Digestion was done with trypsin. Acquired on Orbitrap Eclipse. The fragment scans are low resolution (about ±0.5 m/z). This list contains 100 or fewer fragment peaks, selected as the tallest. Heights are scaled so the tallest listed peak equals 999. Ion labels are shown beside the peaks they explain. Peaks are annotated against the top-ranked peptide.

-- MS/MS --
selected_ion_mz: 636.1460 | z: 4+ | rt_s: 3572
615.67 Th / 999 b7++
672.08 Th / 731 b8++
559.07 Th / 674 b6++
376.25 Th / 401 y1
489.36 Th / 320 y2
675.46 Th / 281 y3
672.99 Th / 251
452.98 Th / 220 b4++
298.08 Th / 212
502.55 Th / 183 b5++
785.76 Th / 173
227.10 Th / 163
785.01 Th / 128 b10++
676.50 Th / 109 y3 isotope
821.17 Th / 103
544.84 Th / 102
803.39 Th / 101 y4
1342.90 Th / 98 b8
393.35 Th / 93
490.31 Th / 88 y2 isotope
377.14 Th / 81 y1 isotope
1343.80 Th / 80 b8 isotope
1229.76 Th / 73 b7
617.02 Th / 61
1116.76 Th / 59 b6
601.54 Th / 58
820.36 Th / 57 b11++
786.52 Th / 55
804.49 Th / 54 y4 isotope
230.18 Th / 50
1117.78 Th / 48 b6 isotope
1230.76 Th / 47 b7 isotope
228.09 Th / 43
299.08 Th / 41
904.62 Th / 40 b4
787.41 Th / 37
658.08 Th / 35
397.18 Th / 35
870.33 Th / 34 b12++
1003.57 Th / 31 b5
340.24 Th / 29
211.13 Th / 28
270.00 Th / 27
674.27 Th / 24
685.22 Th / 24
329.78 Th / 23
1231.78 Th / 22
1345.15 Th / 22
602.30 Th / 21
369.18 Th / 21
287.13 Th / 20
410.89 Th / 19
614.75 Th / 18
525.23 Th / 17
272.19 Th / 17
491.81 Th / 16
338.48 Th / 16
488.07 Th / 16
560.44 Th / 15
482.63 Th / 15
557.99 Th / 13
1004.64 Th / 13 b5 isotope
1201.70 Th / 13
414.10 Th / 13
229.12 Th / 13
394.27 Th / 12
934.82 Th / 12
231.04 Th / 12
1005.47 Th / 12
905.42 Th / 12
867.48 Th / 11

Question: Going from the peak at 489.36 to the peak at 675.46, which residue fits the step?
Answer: Taking the difference yields 186.10, in agreement with tryptophan (W), residue mass 186.08.

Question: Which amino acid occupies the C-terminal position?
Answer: Lysine, i.e. K.

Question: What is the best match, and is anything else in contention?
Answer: (tmt)-TK(tmt)TDVLILPEAVQWIK(tmt) [0.99]

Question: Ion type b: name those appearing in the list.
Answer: b4, b5, b6, b7, b8, b10, b11 and b12.

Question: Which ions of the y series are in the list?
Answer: y1, y2, y3 and y4.

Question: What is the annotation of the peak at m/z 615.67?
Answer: The ion observed at m/z 615.67 is b7++. It represents the first 7 residues (TKTDVLI), charge 2+.